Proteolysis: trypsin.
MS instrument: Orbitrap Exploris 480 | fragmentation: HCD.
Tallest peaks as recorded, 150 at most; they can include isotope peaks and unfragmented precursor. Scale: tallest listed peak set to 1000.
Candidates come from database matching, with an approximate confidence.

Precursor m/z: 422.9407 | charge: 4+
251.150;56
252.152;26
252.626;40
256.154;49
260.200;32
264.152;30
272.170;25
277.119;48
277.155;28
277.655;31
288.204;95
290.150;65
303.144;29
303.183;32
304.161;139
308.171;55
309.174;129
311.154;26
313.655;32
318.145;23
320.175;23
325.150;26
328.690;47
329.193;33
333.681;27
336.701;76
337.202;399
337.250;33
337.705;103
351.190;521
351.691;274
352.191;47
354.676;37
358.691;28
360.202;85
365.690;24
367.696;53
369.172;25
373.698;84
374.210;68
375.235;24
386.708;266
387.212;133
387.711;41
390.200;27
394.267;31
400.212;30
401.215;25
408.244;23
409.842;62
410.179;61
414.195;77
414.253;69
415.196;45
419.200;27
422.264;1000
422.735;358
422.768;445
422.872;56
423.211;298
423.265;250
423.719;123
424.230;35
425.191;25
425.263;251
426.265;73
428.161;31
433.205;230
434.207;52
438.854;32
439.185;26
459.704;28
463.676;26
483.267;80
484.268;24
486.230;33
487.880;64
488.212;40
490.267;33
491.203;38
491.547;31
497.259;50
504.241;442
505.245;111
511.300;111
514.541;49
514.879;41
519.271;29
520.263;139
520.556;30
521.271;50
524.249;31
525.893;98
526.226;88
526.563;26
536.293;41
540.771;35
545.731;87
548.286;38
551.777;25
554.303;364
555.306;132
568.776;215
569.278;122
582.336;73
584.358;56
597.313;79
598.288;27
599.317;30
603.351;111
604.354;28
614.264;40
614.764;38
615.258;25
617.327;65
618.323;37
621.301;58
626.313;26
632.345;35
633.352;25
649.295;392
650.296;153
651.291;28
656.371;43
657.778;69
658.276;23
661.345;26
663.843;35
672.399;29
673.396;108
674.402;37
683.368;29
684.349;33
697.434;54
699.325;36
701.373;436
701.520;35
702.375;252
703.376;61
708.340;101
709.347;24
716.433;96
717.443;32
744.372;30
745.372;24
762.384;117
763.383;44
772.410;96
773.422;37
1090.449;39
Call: LNFSHGDYEEHGQR
Confidence in the match: 90%
Modified residues: none | Calculated mass: 1687.7339 Da | Precursor error: -0.1 ppm | Share of listed intensity explained: 8% | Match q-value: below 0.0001 | Precursor neutral mass: 1687.734 Da
Peak assignments:
y(2) 303.183
y(3) 360.202
y(4) 497.259
y(5) 626.313
y(5)^2 313.655
y(7)^2 459.704
y(9) 1090.449
y(9)^2 545.731
y(10)^2 614.264
y(10)^3 409.842
y(11)^2 657.778
y(11)^3 438.854
y(12)^3 487.880
y(13)^3 525.893
y(6)-H2O^2 369.172
y(10)^3 iso1 410.179
y(11)^3 iso1 439.185
y(12)^3 iso1 488.212
y(13)^3 iso1 526.226
y(13)^3 iso2 526.563
y(10)^2 iso1 614.764
y(11)^2 iso1 658.276
Another precursor seems to contribute: YRAEELAEER (3+), giving y(2) 304.161, b(2) 320.175, y(3) 433.205, y(4) 504.241, y(5) 617.327, b(5) 649.295, b(6) 762.384